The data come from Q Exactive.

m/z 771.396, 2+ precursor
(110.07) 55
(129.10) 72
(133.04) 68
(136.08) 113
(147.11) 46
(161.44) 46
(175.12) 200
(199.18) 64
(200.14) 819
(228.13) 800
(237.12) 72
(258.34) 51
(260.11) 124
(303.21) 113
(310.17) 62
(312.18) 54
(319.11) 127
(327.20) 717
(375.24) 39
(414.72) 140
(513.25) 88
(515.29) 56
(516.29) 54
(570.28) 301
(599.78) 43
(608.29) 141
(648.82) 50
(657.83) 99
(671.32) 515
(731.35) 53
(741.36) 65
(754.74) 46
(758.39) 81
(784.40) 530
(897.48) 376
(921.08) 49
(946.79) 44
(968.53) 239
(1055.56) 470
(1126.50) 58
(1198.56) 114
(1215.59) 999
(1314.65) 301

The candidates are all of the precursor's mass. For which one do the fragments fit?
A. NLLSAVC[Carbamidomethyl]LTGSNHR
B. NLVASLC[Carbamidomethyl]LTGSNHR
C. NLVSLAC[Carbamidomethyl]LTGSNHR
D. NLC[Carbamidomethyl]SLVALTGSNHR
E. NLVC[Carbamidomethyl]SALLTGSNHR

E = NLVC[Carbamidomethyl]SALLTGSNHR. b and y ions that find a matching peak: 10 for A, 13 for B, 13 for C, 10 for D and 16 for E.

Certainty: secure, 99%
Interpreted peaks: imm(H) 110.07; imm(C(cam)) 133.04; y(1) 175.12; a(2) 200.14; b(2) 228.13; internal-VC[Carbamidomethyl] 260.11; b(3)-NH3 310.17; y(2) 312.18; internal-C[Carbamidomethyl]SA 319.11; b(3) 327.20; y(4) 513.25; y(5) 570.28; y(11)-NH3^2+ 599.78; y(11)^2+ 608.29; y(12)-H2O^2+ 648.82; y(12)^2+ 657.83; y(6) 671.32; b(7)-NH3 741.36; b(7) 758.39; y(7) 784.40; y(8) 897.48; y(9) 968.53; y(10) 1055.56; y(11)-NH3 1198.56; y(11) 1215.59; y(12) 1314.65